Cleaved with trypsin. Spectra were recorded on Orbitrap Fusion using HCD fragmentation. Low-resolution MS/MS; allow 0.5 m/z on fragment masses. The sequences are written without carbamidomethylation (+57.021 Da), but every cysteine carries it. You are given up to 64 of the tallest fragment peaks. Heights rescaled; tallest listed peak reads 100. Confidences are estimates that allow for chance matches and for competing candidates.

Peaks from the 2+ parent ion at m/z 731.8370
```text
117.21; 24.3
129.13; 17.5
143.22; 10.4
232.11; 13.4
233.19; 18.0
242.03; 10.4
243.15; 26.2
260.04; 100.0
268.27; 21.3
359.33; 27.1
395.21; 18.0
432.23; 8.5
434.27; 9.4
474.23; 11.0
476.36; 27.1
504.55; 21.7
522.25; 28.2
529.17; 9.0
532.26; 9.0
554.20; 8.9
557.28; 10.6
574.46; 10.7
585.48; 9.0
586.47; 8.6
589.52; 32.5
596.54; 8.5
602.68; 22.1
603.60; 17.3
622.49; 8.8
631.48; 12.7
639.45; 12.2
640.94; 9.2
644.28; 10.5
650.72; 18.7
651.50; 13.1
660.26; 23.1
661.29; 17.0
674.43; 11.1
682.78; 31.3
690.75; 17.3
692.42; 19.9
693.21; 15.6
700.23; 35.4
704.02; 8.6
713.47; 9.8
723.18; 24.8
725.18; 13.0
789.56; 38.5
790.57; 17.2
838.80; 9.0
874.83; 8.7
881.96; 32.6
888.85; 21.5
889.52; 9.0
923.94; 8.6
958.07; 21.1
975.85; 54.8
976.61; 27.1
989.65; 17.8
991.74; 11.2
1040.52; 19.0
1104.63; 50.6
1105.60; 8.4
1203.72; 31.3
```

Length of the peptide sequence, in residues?
The peptide is 13 residues long.

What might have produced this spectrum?
VCVDTVEAGHM(+15.99)TK, 99%

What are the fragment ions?
mz,ion
232.11,a2
260.04,b2
359.33,b3
395.21,y3
474.23,b4
532.26,y4
557.28,b5-H2O
589.52,y5
602.68,y11(2+)
660.26,y6
674.43,b6
682.78,y12(2+)
723.18,prec-H2O(2+)
789.56,y7
790.57,y7 iso1
989.65,y9
1104.63,y10
1105.60,y10 iso1
1203.72,y11